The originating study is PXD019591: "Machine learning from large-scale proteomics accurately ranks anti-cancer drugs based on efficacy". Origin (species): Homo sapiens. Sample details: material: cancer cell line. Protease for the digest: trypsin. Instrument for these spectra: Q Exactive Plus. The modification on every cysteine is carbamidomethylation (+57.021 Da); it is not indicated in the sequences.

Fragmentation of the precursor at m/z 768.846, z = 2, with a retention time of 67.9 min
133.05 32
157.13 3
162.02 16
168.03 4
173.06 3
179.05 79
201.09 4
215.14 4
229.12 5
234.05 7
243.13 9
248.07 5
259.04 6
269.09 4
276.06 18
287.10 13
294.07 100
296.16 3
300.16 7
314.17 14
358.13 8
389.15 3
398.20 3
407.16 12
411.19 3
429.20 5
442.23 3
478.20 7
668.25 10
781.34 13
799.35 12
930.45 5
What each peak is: 179.05 [y1] | 294.07 [y2] | 407.16 [y3] | 478.20 [y4] | 173.06 [b2] | 287.10 [b3] | 358.13 [b4] | 930.45 [b10] | 276.06 [y2-H2O] | 389.15 [y3-H2O] | 269.09 [b3-H2O] | 799.35 [b9-H2O] | 201.09 [int. EA] | 215.14 [int. TL] | 229.12 [int. LD] | 296.16 [int. LEA-H2O] | 300.16 [int. ALD] | 314.17 [int. LEA] | 429.20 [int. EALD]
Interpretation: DGNASGTTLLEALDC (prob. 99%)
PTMs: only the fixed ones; Explained intensity: 73%; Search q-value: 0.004; Termini: one end was not made by the enzyme; Order taken from the database: D1-G2, S5-L10